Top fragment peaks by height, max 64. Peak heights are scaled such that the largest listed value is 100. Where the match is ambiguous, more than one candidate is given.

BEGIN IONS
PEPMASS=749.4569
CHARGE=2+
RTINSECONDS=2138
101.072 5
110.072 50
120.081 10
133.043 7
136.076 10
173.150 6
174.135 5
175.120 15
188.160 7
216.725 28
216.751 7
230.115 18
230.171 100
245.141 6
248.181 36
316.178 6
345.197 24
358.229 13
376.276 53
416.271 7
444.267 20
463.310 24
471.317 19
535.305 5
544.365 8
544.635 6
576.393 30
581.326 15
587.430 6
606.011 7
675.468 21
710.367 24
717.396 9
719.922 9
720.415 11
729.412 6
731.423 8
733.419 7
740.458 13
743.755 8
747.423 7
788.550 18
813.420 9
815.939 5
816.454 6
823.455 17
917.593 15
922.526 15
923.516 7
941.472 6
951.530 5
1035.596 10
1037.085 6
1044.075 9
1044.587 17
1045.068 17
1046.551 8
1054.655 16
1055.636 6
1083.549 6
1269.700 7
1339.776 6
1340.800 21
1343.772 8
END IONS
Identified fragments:
| m/z | ion |
|---|---|
| 110.072 | imm. H |
| 230.171 | tag ion |
| 345.197 | b1 |
| 376.276 | y1 |
| 416.271 | a2 |
| 444.267 | b2 |
| 463.310 | y2 |
| 576.393 | y3 |
| 581.326 | b3 |
| 675.468 | y4 |
| 710.367 | b4 |
| 740.458 | parent-H2O²⁺ |
| 788.550 | y5 |
| 823.455 | b5 |
| 917.593 | y6 |
| 922.526 | b6 |
| 1035.596 | b7 |
| 1054.655 | y7 |
Proposed peptide: [TMT6plex]-DVHELVLSK[TMT6plex]
Est. probability: 99%
Chemical formula: C62[13C]8H118N14[15N]2O19; Calculated monoisotopic mass: 1496.8968 Da; Explained intensity: 52%; Cleavages seen: 8 of 8; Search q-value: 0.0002; Neutral mass: 1496.899 Da

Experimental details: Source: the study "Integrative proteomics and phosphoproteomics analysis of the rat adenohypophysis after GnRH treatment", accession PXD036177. The biological source of the sample is Rattus norvegicus. Sample details: material: adenohypophysis; multiplexed conditions: negative control and GnRH (gonadorelin) treated. The digest was prepared with trypsin. Fragmentation: HCD; instrument: Q Exactive HF.